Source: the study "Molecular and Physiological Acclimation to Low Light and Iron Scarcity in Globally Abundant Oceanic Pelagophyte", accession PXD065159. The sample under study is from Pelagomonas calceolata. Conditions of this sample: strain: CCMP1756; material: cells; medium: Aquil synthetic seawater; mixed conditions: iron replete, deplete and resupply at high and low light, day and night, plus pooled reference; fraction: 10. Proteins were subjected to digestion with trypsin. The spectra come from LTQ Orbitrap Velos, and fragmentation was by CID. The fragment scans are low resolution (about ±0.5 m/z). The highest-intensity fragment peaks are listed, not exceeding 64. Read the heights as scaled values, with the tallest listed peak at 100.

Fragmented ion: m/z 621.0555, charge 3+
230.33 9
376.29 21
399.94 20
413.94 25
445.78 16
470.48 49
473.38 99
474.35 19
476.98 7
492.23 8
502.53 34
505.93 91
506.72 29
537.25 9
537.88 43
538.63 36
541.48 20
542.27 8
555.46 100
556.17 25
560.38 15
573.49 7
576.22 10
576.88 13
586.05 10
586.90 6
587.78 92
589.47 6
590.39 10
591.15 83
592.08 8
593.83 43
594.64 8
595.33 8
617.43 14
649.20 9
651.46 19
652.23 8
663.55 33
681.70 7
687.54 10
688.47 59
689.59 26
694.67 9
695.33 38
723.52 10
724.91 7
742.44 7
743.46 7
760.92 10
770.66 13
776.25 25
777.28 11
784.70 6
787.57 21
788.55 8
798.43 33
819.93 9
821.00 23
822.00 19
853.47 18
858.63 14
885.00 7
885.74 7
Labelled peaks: 376.29 y1, 445.78 b4 2+, 473.38 y2, 474.35 y2 isotope, 502.53 b5 2+, 537.88 b6 2+, 560.38 y3, 587.78 b7 2+, 617.43 y4, 651.46 b9 2+, 688.47 y5, 689.59 y5 isotope, 695.33 b10 2+, 787.57 y6, 788.55 y6 isotope, 858.63 y7
ID: (tmt)-M(ox)K(tmt)GVLAVAGSPK(tmt)
Confidence: 99%
Close rivals: nothing close
Calculated mass: 1860.1475 Da | Mass error: -1.5 ppm | Share of listed intensity explained: 36% | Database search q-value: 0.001 | Protein's organism: Pelagomonas calceolata | Observed mass: 1860.145 Da | Residues whose order the peaks leave open: M1-V4